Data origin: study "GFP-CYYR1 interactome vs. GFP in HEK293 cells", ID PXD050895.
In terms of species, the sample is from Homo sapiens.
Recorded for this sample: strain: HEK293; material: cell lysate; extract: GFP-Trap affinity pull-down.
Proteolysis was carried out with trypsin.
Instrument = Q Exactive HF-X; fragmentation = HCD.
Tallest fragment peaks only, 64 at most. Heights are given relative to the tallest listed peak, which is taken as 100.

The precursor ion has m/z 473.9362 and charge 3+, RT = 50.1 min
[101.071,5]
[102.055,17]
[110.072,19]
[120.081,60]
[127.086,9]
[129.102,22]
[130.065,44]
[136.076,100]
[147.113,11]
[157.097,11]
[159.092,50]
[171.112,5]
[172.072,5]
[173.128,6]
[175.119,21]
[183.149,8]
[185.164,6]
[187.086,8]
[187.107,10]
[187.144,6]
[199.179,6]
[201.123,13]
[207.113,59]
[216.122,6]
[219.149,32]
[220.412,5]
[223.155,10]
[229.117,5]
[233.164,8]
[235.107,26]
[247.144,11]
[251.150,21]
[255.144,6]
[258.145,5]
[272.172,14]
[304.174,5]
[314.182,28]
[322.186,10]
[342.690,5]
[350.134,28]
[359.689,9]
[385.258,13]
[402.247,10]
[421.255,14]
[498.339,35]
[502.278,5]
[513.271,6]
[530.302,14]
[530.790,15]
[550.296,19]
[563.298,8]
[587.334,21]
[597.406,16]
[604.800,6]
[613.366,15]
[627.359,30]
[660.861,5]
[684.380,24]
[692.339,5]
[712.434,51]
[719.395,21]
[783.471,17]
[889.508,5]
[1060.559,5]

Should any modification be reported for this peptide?
No, there is none to report.

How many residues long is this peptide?
The peptide is 13 residues long.

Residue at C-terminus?
Lysine [K].

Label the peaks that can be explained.
immonium E 102.055, immonium F 120.081, y1-H2O 129.102, y1 147.113, a2 219.149, b2 247.144, y9^2 502.278, y10^2 530.790, y11^2 587.334, y12^2 660.861, b7-NH3 684.380, y6 719.395, y8 889.508, y10 1060.559

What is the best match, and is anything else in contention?
VFLGNGISELSRK (very strong)
Likely interfering peptide: YADVIIPR [z=2] - y1 175.119, b2 235.107, y2 272.172, b3 350.134, y3 385.258, y4 498.339, y5 597.406, y6 712.434, y7 783.471